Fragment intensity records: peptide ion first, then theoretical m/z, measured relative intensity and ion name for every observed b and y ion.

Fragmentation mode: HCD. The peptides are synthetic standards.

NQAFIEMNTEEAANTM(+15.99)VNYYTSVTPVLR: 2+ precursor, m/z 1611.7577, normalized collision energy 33
175.12,22 "y1"
243.11,87 "b2"
288.20,11 "y2"
314.15,100 "b3"
461.21,51 "b4"
484.32,92 "y4"
574.30,16 "b5"
585.37,58 "y5"
703.34,13 "b6"
771.47,24 "y7"
872.52,48 "y8"
1035.58,44 "y9"
1198.65,15 "y10"
1312.69,41 "y11"
1659.84,12 "y14"

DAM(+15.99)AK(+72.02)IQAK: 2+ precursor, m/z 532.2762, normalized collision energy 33
147.11,20 "y1"
187.07,25 "b2"
218.15,28 "y2"
330.21,2 "y5 2+"
334.11,39 "b3"
346.21,29 "y3"
365.73,1 "y6 2+"
405.14,10 "b4"
439.24,18 "y7 2+"
459.29,54 "y4"
474.76,3 "y8 2+"
605.26,8 "b5"
659.41,46 "y5"
718.34,2 "b6"
730.45,100 "y6"
846.40,1 "b7"
877.48,21 "y7"

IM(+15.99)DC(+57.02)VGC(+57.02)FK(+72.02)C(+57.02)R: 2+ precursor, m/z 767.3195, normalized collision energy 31
175.12,100 "y1"
261.13,61 "b2"
376.15,48 "b3"
450.20,31 "y6 2+"
692.27,4 "b6"
842.36,9 "y5"
998.45,10 "y7"

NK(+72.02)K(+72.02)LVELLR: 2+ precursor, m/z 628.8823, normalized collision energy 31
175.12,18 "y1"
288.20,9 "y2"
315.17,30 "b2"
315.20,2 "y5 2+"
401.29,8 "y3"
471.80,1 "y7 2+"
485.28,1 "b7 2+"
515.28,20 "b3"
530.33,16 "y4"
571.86,8 "y8 2+"
629.40,100 "y5"
727.43,1 "b5"
742.48,40 "y6"
856.48,1 "b6"
942.60,46 "y7"
1082.65,1 "b8"
1142.71,1 "y8"

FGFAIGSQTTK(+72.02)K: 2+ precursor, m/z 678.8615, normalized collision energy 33
147.11,20 "y1"
205.10,22 "b2"
347.23,16 "y2"
352.17,42 "b3"
382.71,1 "y6 2+"
411.22,1 "y7 2+"
423.20,21 "b4"
448.28,7 "y3"
467.76,2 "y8 2+"
536.29,1 "b5"
549.32,10 "y4"
593.31,1 "b6"
677.38,4 "y5"
764.41,16 "y6"
821.44,100 "y7"
934.52,37 "y8"
1005.56,25 "y9"
1152.63,3 "y10"
1209.65,5 "y11"

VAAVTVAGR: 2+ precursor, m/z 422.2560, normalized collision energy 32
171.11,100 "b2"
175.12,21 "y1"
232.14,2 "y2"
242.15,4 "b3"
252.15,2 "y5 2+"
303.18,1 "y3"
337.20,39 "y7 2+"
341.22,5 "b4"
372.72,1 "y8 2+"
402.25,11 "y4"
503.29,12 "y5"
602.36,1 "y6"
673.40,43 "y7"
744.44,15 "y8"